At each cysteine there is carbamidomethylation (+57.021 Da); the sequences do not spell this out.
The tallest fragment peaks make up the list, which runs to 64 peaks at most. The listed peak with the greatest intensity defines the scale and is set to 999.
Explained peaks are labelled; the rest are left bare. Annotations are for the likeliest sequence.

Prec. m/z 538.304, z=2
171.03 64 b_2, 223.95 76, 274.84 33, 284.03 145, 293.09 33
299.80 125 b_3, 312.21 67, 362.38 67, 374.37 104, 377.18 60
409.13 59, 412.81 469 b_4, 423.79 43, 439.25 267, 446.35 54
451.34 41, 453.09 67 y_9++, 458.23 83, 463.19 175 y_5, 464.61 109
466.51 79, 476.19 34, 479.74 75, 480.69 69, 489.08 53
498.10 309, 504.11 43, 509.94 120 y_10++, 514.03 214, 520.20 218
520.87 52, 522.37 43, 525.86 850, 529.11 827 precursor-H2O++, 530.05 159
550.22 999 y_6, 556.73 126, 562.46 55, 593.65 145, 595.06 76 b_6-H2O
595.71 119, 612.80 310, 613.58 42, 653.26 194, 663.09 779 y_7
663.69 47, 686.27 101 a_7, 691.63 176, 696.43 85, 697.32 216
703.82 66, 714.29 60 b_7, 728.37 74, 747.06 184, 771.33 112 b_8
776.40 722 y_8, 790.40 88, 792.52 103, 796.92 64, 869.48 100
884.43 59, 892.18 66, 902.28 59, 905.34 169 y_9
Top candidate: GIEIISTGGTK, almost certain
Elemental formula: C46H82N12O17
Theoretical neutral mass: 1074.5921 Da
Explained intensity: 46%
Bonds covered: 8 of 10
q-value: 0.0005
Organism: Trichococcus patagoniensis
Precursor neutral mass: 1074.593 Da
Stretches of unproven order: G9-K11

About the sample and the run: Organism of origin: Trichococcus patagoniensis. Recorded for this sample: strain: DSM 18806T; material: cells; treatment: growth at 30 °C; extract: French press lysate, in-gel tryptic digest; fraction: gel slice b. For digestion, trypsin was used. These are CID spectra acquired on LTQ Orbitrap. Fragment masses are of low resolution, good to about 0.5 m/z.